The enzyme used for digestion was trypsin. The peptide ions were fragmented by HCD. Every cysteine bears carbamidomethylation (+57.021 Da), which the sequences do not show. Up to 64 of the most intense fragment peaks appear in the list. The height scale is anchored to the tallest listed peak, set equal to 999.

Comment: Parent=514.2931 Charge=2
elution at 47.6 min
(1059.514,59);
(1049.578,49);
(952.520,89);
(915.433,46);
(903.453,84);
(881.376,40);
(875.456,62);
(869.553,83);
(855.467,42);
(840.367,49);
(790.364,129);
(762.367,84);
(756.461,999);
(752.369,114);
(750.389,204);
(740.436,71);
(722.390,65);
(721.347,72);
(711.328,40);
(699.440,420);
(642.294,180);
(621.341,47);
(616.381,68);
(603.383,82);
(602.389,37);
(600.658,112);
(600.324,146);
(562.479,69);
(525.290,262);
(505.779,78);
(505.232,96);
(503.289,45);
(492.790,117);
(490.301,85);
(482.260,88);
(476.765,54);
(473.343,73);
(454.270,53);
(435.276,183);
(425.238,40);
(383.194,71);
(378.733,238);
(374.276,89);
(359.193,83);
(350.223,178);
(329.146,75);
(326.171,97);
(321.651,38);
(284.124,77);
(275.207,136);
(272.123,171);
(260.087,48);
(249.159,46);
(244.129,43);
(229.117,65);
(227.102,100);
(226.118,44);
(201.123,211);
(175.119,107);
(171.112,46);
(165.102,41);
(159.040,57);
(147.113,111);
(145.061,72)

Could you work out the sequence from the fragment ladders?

Precursor at m/z 514.2931 and 2+, hence neutral mass 1026.572 Da.

Reading from the C-terminal end, the y series starts at water plus a proton (19.018):
y1 147.113: +128.095 = K
y2 275.207: +128.094 = K
y3 374.276: +99.069 = V
y4 473.343: +99.067 = V
y5 602.389: +129.046 = E
y6 699.440: +97.051 = P
y7 756.461: +57.021 = G
y8 869.553: +113.092 = L/I
Beyond the last y ion, up to the whole peptide (MH+): 158.03 = D with the terminal +43.01

Beginning at a proton (1.007), read the b ions from the N-terminus:
b1 159.040: +158.033 = D with the terminal +43.01
b2 272.123: +113.083 = L/I
b3 329.146: +57.023 = G

Matched peptide: [+43.0058]-DIGPEVVKK. Calculated mass: 1026.571 Da. The masses do not tell L from I, so that choice is not read from the ladders.

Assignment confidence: 99%
Marked peaks:
mz,ion
147.11,y1
159.04,b1
171.11,int IG
201.12,int EV-CO
227.10,int PE
229.12,int EV
244.13,a2
272.12,b2
275.21,y2
284.12,int GPE
326.17,int PEV
329.15,b3
350.22,y6²⁺
374.28,y3
378.73,y7²⁺
383.19,int GPEV
425.24,int PEVV
435.28,y8²⁺
473.34,y4
505.78,precursor-NH3²⁺
602.39,y5
699.44,y6
756.46,y7
869.55,y8
Probably mixed in: SGDPRPQAAEPPDHLTITR (4+, m/z 515.27): b2 145.06, y1 175.12, b3 260.09, y4 490.30, y5 603.38, y6 740.44, y7 855.47, y8 952.52, y9 1049.58